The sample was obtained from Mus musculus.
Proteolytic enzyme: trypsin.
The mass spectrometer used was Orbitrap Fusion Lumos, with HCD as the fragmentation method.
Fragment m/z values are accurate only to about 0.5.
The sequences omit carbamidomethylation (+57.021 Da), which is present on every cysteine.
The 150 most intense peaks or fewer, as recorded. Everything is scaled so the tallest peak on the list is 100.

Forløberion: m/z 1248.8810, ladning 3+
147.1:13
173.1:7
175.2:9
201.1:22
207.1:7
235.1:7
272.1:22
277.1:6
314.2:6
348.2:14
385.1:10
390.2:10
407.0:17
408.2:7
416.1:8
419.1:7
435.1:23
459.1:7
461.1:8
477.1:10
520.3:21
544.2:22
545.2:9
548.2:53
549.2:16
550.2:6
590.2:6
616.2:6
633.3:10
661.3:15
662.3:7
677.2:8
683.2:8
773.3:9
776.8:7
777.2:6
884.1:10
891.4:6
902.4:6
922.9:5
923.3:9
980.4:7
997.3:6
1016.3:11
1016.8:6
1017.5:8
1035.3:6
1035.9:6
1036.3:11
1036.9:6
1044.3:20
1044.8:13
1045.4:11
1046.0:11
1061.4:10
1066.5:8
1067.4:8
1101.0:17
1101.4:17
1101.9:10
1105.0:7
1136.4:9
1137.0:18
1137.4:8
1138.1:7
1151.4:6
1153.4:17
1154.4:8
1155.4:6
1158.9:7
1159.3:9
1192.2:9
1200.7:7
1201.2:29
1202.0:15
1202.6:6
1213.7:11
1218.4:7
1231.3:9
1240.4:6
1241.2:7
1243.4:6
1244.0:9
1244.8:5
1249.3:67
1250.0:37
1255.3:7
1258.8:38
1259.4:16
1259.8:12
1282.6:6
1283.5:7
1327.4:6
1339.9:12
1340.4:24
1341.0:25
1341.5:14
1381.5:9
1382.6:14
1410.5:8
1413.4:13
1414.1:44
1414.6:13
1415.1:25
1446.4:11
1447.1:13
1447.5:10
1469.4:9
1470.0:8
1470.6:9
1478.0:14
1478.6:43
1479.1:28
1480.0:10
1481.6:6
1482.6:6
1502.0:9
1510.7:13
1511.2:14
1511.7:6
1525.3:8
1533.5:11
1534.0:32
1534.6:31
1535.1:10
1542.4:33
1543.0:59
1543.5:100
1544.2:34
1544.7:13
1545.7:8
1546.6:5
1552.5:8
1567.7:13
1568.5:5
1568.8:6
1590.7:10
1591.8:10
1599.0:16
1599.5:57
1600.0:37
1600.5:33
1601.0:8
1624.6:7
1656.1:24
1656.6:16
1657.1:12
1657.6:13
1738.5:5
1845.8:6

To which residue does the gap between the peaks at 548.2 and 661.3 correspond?
The residue matching the gap of 113.1 is leucine or isoleucine (L/I), residue mass 113.1.

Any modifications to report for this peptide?
Yes. Present: oxidation on M9.

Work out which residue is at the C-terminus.
That is arginine (R).

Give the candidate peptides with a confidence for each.
AEAYLIEEM[Oxidation]YDEAIQDYEAAQEHNENDQQIR
Estimated confidence: confident, 99%

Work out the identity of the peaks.
| m/z | ion |
|---|---|
| 175.2 | y1 |
| 416.1 | y3 |
| 544.2 | y4 |
| 773.3 | y6 |
| 902.4 | y7 |
| 1016.3 | y8 |
| 1153.4 | y9 |
| 1282.6 | y10 |
| 1410.5 | y11 |
| 1481.6 | y12 |
| 1552.5 | y13 |
| 776.8 | y13 2+ |
| 922.9 | y15 2+ |
| 980.4 | y16 2+ |
| 1044.3 | y17 2+ |
| 1101.4 | y18 2+ |
| 1137.0 | y19 2+ |
| 1201.2 | y20 2+ |
| 1258.8 | y21 2+ |
| 1339.9 | y22 2+ |
| 1414.1 | y23 2+ |
| 1478.6 | y24 2+ |
| 1543.0 | y25 2+ |
| 1599.5 | y26 2+ |
| 201.1 | b2 |
| 272.1 | b3 |
| 435.1 | b4 |
| 548.2 | b5 |
| 661.3 | b6 |
| 1066.5 | b9 |
| 1543.5 | b26 2+ |
| 173.1 | a2 |
| 633.3 | a6 |
| 1656.1 | b28-H2O 2+ or y27 2+ |
| 545.2 | y4 isotope |
| 549.2 | b5 isotope |
| 662.3 | b6 isotope |
| 1154.4 | y9 isotope |
| 1482.6 | y12 isotope |

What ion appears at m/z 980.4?
For m/z 980.4, the assignment is y16 2+: the last 16 residues (DYEAAQEHNENDQQIR), charge 2+.

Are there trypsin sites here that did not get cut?
No, none.